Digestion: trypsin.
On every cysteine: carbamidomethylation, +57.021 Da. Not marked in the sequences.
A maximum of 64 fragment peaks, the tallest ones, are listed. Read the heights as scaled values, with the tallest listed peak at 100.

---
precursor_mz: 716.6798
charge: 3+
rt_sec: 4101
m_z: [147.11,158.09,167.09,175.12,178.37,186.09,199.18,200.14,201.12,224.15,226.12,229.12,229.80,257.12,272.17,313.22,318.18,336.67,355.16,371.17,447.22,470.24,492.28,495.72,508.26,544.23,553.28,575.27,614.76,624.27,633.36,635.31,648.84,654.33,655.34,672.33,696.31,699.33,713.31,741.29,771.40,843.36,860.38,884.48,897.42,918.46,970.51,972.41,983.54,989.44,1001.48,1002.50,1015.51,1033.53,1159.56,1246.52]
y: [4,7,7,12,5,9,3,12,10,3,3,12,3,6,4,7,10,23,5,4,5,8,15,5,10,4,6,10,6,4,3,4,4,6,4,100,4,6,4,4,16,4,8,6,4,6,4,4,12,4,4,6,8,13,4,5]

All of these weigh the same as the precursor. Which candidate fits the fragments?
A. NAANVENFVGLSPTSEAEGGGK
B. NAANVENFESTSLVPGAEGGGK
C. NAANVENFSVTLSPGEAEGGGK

B, peptide NAANVENFESTSLVPGAEGGGK.

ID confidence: firm
Assignments: 147.11 = y(1), 158.09 = a(2), 186.09 = b(2), 201.12 = int(SL), 226.12 = int(PGA), 229.12 = int(VE), 257.12 = b(3), 318.18 = y(4), 336.67 = y(8) 2+, 355.16 = int(PGAE), 371.17 = b(4), 447.22 = y(5), 470.24 = b(5), 575.27 = y(7), 654.33 = y(8)-H2O, 672.33 = y(8), 713.31 = b(7), 771.40 = y(9), 843.36 = b(8)-NH3, 860.38 = b(8), 884.48 = y(10), 972.41 = b(9)-NH3, 989.44 = b(9), 1246.52 = b(12)-H2O